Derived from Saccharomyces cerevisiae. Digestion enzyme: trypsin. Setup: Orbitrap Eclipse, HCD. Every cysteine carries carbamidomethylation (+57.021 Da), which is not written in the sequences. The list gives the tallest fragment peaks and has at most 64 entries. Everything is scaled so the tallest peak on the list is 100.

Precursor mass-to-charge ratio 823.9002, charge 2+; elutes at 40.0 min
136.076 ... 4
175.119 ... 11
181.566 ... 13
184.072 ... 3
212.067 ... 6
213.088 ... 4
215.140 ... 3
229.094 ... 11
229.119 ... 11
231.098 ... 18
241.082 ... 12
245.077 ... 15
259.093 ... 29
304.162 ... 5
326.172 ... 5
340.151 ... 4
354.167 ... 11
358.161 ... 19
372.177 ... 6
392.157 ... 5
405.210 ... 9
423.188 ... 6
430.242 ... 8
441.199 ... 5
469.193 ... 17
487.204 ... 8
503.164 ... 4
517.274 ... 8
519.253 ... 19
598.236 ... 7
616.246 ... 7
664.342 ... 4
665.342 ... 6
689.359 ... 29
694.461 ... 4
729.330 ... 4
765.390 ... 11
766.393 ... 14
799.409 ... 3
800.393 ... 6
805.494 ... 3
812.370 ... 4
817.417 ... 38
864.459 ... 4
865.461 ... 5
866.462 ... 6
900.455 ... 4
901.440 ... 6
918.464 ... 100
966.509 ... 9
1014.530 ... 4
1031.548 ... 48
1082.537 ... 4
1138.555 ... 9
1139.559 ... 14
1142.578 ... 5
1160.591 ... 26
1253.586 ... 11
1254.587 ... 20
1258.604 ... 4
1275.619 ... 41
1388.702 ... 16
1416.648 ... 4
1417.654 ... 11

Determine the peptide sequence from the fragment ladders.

From precursor m/z 823.9002 and charge 2+, the neutral mass comes to 1645.786 Da.

Start at 19.018 (water plus a proton) and follow the y series from the C-terminus:
y1 175.119: +156.101 = R
y2 304.162: +129.043 = E
y3 405.210: +101.048 = T
y4 519.253: +114.043 = N
y? 689.359: +170.106 = possibly A + V, or G + L/I (order not shown)
y? 817.417: +128.058 = Q
y? 918.464: +101.047 = T
y? 1031.548: +113.084 = L/I
y? 1160.591: +129.043 = E
y? 1275.619: +115.028 = D
y? 1388.702: +113.083 = L/I
From the last y ion to the whole peptide (MH+): 258.09 = possibly E + E

b ions in order from the N-terminus, measured from a proton (1.007):
b2 259.093: +258.086 = possibly E + E
b3 372.177: +113.084 = L/I
b4 487.204: +115.027 = D
b5 616.246: +129.042 = E
b6 729.330: +113.084 = L/I

Reading, N- to C-terminus: <258.086>LDELTQ<170.106>NTER (unresolved stretches are given as masses). L = Leu or Ile.

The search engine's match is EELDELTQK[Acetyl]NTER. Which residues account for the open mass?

Gap 258.086 -> EE (258.085)
Gap 170.106 -> K[Acetyl] (170.106)
Peptide mass: 1645.780 Da (calculated).

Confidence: confident, 99%
Fragment ions:
175.119,y1
215.140,internal LT
229.119,internal LD
231.098,a2
241.082,b2-H2O
245.077,internal DE
259.093,b2
304.162,y2
340.151,internal ELD-H2O
354.167,b3-H2O
358.161,internal ELD
372.177,b3
405.210,y3
469.193,b4-H2O
487.204,b4
519.253,y4
598.236,b5-H2O
616.246,b5
689.359,y5
729.330,b6
799.409,y6-H2O
800.393,y6-NH3
812.370,b7-H2O
817.417,y6
900.455,y7-H2O
901.440,y7-NH3
918.464,y7
1014.530,y8-NH3
1031.548,y8
1142.578,y9-H2O
1160.591,y9
1258.604,y10-NH3
1275.619,y10
1388.702,y11